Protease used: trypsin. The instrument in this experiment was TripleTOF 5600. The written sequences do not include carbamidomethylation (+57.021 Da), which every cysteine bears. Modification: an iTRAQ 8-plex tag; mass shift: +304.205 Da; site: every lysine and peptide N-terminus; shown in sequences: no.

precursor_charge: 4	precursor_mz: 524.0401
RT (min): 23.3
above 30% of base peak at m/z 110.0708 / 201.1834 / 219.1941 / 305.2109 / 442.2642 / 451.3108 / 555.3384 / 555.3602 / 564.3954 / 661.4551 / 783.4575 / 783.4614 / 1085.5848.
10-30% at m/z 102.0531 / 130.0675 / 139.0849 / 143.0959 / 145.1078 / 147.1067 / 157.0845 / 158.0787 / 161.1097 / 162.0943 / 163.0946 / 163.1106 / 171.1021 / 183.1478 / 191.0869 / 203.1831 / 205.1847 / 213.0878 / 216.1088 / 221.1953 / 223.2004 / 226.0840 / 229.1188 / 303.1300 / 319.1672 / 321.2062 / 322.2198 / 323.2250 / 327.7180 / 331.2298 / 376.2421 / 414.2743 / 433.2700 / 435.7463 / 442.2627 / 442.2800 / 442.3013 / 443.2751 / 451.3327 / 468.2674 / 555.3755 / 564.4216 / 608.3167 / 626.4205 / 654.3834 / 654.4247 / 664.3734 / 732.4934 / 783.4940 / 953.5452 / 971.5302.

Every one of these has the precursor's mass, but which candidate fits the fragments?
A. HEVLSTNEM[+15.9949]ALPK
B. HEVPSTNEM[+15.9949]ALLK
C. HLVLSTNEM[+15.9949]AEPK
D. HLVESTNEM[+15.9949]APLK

Answer: D, HLVESTNEM[+15.9949]APLK. Matched b and y fragment ions: 9 for A, 3 for B, 5 for C and 13 for D.

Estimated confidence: 0.99
Labelled peaks: y1 = 451.31, y3 = 661.46, H immonium = 110.07, b1 = 442.26, whole tag = 305.21, b2 = 555.36, b4 = 783.46, y2 = 564.40, b7 = 1085.58, b3++ = 327.72, a1 = 414.27, b6 = 971.53, b5++ = 435.75, b6-H2O = 953.55, E immonium = 102.05, b3 = 654.42, a3 = 626.42, y4 = 732.49, int STN = 303.13, y3++ = 331.23